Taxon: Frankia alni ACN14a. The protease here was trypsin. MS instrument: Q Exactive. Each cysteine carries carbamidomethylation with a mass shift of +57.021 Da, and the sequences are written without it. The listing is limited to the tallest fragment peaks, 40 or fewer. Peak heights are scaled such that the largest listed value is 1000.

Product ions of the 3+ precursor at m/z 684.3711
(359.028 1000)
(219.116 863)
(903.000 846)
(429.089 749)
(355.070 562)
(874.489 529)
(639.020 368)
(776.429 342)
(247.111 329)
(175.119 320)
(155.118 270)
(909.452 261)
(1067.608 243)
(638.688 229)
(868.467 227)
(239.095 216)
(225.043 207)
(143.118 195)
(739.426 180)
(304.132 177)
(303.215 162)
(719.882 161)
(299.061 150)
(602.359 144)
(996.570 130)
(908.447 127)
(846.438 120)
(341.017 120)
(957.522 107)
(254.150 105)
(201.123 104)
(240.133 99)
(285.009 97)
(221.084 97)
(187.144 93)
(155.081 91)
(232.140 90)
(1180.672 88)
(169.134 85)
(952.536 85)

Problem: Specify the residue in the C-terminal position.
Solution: R, that is, arginine.

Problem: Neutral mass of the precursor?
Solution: 2050.091 Da, i.e. (m/z − 1.00728) × 3.

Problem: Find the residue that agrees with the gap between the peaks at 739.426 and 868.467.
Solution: Observed 129.041, residue mass 129.043, matched to glutamate (E).

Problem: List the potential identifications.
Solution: M(ox)VGPVLEEIAKEHGEKLR
ID confidence: confident, 99%

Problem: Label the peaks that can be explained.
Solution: 155.081: int(GP), 175.119: y1, 219.116: a2, 240.133: b3-CH4SO, 247.111: b2, 254.150: int(VGP), 304.132: b3, 602.359: y5, 719.882: y12 2+, 739.426: y6, 776.429: y13 2+, 868.467: y7, 874.489: y15 2+, 903.000: y16 2+, 952.536: y17 2+, 996.570: y8, 1067.608: y9, 1180.672: y10

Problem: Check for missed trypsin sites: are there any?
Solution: Yes, 2: after K11 and K16.